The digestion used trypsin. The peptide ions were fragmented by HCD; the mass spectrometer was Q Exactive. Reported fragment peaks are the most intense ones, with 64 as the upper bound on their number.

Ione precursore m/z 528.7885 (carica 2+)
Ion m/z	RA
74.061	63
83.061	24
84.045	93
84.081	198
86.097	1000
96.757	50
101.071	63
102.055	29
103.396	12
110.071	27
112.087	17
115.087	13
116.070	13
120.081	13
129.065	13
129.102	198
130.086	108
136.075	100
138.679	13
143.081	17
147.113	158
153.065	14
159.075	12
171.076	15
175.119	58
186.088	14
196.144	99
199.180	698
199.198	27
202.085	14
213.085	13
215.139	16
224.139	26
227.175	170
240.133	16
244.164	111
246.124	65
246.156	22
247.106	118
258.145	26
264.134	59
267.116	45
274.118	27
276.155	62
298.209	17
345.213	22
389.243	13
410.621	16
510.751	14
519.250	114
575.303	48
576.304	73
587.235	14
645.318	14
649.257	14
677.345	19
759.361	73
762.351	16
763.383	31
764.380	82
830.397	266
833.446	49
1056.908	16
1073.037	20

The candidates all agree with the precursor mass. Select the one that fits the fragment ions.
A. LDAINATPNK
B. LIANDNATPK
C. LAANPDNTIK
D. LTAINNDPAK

LIANDNATPK, candidate B. Count of matched b and y ions: 1 for A, 8 for B, 1 for C and 2 for D.

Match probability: 0.99
Peak annotations: 86.097 -> Imm-L/I | 199.180 -> a_2 | 830.397 -> y_8 | 84.081 -> Imm-K-NH3 | 129.102 -> y_1-H2O | 227.175 -> b_2 | 147.113 -> y_1 | 244.164 -> y_2 | 130.086 -> y_1-NH3 | 759.361 -> y_7 | 74.061 -> Imm-T | 345.213 -> y_3 | 298.209 -> b_3 | 645.318 -> y_6 | 186.088 -> int. AN